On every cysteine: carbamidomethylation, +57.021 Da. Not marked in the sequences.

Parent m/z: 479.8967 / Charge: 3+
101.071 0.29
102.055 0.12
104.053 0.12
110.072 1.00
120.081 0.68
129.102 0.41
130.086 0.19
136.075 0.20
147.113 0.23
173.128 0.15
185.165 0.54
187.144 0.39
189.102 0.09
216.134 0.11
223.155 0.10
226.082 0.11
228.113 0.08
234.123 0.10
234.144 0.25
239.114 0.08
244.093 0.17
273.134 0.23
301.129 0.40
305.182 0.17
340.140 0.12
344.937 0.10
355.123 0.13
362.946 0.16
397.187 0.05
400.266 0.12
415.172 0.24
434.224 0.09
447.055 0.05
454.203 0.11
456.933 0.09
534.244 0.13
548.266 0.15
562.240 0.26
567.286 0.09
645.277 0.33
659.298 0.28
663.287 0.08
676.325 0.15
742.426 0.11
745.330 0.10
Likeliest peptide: HYGGFTVQNEASK
Conf.: 99%
Mods: none
Formula: C63H92N18O21
Share of listed intensity explained: 70%
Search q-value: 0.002
From protein: Fibrinogen beta chain (Fgb, Q8K0E8)
Position in protein: 345-357
Species: Mus musculus
Peptide ends: one end was not made by the enzyme
Order taken from the database: H1-Y2
Identified fragments: 147.113: y1, 234.144: y2, 305.182: y3, 434.224: y4, 548.266: y5, 676.325: y6, 301.129: b2, 415.172: b4, 562.240: b5, 663.287: b6, 129.102: y1-H2O, 130.086: y1-NH3, 216.134: y2-H2O, 659.298: y6-NH3, 340.140: b3-H2O, 645.277: b6-H2O, 273.134: a2, 534.244: a5, 226.082: internal NE-H2O, 244.093: internal NE, 101.071: imm(Q), 102.055: imm(E), 110.072: imm(H), 120.081: imm(F), 136.075: imm(Y)

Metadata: The origin of the sample is Mus musculus. The sample: strain: CD1; material: plasma; extract: heparin-bound fraction; health: normal pancreas. The peptides result from digestion with trypsin. Instrument of acquisition: Q Exactive.